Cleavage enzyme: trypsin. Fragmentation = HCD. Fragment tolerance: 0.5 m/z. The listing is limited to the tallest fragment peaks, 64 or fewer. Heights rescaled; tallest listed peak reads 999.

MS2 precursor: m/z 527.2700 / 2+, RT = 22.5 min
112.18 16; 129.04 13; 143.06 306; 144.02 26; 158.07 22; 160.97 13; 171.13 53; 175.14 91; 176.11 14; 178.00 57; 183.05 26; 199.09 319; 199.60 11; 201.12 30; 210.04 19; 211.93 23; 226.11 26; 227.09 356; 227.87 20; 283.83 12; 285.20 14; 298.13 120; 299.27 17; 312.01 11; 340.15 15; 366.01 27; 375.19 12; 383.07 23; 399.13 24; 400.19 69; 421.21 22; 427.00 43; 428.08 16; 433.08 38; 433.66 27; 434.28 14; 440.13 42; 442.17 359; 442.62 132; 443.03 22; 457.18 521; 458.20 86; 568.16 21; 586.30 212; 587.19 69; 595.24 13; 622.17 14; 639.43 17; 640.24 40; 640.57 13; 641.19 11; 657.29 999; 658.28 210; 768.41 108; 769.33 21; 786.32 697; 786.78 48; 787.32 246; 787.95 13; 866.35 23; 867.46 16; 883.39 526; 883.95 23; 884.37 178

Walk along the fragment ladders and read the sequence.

The 2+ precursor at m/z 527.2700 corresponds to a neutral mass of 1052.525 Da.

y-ion ladder, read starting at the C-terminus, from H2O plus a proton (19.018):
y1 175.14: +156.12 = R
y3 400.19: +225.05 = a mass that would fit K/Q + P
y4 457.18: +56.99 = G
y5 586.30: +129.12 = E
y6 657.29: +70.99 = A
y7 786.32: +129.03 = E
y8 883.39: +97.07 = P
From the last y ion up to MH+: 170.14 = a mass that would fit A + V, or G + L/I

Putting the steps together: [170.14]PEAEG[225.05]R. This is not a full sequence.

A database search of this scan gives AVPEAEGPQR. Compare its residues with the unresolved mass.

170.14 = AV (calculated 170.106)
225.05 = PQ (calculated 225.111)
The whole peptide comes to 1052.525 Da, against 1052.525 measured.

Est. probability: 0.99
Ions assigned:
a2	143.06
y1-17	158.07
b2	171.13
y1	175.14
y3	400.19
y8^2	442.17
y4	457.18
y4 M+1	458.20
y5-18	568.16
y5	586.30
y5 M+1	587.19
y6-17	640.24
y6	657.29
y6 M+1	658.28
y7-18	768.41
y7	786.32
y8-17	866.35
y8-17 M+1	867.46
y8	883.39